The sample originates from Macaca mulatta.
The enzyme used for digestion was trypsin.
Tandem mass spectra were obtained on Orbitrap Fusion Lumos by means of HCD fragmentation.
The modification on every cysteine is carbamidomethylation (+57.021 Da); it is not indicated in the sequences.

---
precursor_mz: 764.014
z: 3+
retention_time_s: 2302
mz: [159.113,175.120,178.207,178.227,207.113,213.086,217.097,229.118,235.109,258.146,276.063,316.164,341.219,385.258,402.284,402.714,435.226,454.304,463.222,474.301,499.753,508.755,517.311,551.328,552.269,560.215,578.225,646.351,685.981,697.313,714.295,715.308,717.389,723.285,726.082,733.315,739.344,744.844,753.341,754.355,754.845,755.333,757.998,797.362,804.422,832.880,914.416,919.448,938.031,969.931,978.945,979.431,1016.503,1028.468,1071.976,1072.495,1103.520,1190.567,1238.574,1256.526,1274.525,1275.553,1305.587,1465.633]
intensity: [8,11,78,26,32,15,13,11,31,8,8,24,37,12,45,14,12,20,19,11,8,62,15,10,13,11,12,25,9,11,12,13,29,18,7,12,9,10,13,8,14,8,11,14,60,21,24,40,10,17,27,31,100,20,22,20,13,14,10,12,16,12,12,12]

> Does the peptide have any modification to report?
The answer is no.

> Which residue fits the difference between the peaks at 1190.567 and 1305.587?
Observed 115.020, residue mass 115.027, matched to aspartate (D).

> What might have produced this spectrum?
{"FSVEYAKCDSSPDSAEDVRK": 0.99}

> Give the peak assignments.
402.284	y3
517.311	y4
646.351	y5
717.389	y6
804.422	y7
402.714	y7^2
919.448	y8
1016.503	y9
508.755	y9^2
1103.520	y10
552.269	y10^2
1190.567	y11
1305.587	y12
1465.633	y13
733.315	y13^2
797.362	y14^2
832.880	y15^2
914.416	y16^2
978.945	y17^2
1028.468	y18^2
685.981	y18^3
1071.976	y19^2
235.109	b2
463.222	b4
697.313	b6
1274.525	b11
385.258	y3-NH3
499.753	y9-H2O^2
969.931	y17-H2O^2
217.097	b2-H2O
316.164	b3-H2O
1256.526	b11-H2O
207.113	a2
435.226	a4
213.086	PD internal
229.118	VE internal
276.063	CD internal